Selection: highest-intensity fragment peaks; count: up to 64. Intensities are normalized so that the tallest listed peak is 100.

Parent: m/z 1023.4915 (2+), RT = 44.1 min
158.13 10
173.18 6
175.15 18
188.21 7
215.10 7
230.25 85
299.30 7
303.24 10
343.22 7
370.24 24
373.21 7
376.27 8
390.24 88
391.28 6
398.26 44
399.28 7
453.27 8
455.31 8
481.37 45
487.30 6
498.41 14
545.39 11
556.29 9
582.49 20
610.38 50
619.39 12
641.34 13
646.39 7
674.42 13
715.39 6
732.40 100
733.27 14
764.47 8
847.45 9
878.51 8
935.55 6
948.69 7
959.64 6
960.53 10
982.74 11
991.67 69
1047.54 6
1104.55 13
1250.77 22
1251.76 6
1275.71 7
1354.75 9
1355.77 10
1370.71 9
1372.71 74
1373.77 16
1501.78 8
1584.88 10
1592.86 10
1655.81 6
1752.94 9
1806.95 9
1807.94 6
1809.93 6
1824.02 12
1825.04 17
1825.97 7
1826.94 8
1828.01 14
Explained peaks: 175.15 -> y1 +R; 303.24 -> y3 +AG; 390.24 -> y4 +S; 619.39 -> y7 +GGD; 732.40 -> y8 +L; 847.45 -> y9 +D; 960.53 -> y10 +L; 1047.54 -> y11 +S; 1104.55 -> y12 +G; 1275.71 -> y14 +GN; 1372.71 -> y15 +P; 1501.78 -> y16 +E; 398.26 -> b2 +(+229.16)-PA; 545.39 -> b3 +M(+15.99); 674.42 -> b4 +E; 158.13 -> y1-17; 215.10 -> y2-17; 373.21 -> y4-17; 487.30 -> y5-18; 715.39 -> y8-17; 1354.75 -> y15-18; 299.30 -> a1; 370.24 -> a2; 646.39 -> a4; 391.28 -> y4 M+1; 399.28 -> b2 M+1; 733.27 -> y8 M+1; 1373.77 -> y15 M+1
Candidate: (+229.16)-PAM(+15.99)EPGNGSLDLGGDSAGR, 99%
Modifications: a TMT 6/10/11-plex tag on the N-terminus and oxidation on M3; Calculated monoisotopic mass: 2044.9687 Da; Precursor error: -0.1 ppm; Cleavages seen: 13 of 18; Protein: Heterogeneous nuclear ribonucleoprotein U (HNRNPU, Q00839); Organism: Homo sapiens; Neutral mass: 2044.968 Da; Order not fixed by the main ion series: P1-A2, G6-N7, G13-D15, A17-G18

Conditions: The sample was prepared from Homo sapiens. Digestion: trypsin. MS/MS on Orbitrap Fusion, fragmentation by HCD. Fragments were measured at unit resolution, so match them within 0.5 m/z.